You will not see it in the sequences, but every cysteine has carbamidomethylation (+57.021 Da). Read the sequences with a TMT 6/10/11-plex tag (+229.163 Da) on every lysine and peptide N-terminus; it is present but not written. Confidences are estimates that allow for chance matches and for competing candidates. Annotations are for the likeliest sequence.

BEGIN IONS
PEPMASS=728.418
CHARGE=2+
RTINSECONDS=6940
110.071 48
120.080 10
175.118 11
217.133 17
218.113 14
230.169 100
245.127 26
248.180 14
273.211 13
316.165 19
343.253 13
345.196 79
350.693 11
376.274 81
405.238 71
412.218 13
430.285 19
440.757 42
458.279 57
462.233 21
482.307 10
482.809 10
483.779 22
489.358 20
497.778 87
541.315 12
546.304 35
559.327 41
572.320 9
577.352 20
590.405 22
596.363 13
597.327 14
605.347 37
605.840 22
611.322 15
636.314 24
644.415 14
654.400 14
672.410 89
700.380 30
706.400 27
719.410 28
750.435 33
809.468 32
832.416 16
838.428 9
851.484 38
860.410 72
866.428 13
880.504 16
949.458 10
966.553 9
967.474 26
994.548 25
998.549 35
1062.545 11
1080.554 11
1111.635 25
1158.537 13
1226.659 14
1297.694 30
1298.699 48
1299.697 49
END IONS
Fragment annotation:
- 376.274: y1 +K
- 489.358: y2 +I
- 590.405: y3 +T
- 750.435: y4 +C
- 851.484: y5 +T
- 998.549: y6 +F
- 1111.635: y7 +L
- 345.196: b1 +D
- 458.279: b2 +L
- 605.347: b3 +F
- 706.400: b4 +T
- 866.428: b5 +C
- 967.474: b6 +T
- 1080.554: b7 +I
- 949.458: b6-H2O
- 1062.545: b7-H2O
- 430.285: a2
- 577.352: a3
- 838.428: a5
- 719.410: p-H2O++
- 120.080: imm. F
- 230.169: whole tag
ID: DLFTCTIK, 0.99
Formula: C60[13C]8H112N12[15N]2O18S
Protein: TATA-binding protein interacting (TIP20) domain-containing protein (CAND1, A0ABI7XIP5)
Protein's organism: Felis catus
Precursor neutral mass: 1454.821 Da
Stretches of unproven order: none

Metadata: The sample derives from Felis catus. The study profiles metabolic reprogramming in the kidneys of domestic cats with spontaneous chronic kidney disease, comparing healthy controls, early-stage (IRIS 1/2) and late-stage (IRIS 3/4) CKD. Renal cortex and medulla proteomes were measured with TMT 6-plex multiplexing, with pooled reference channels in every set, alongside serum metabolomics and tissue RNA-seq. Conditions of this sample: material: kidney cortex. The enzyme used for digestion was trypsin. The spectra were recorded on Orbitrap Fusion Lumos.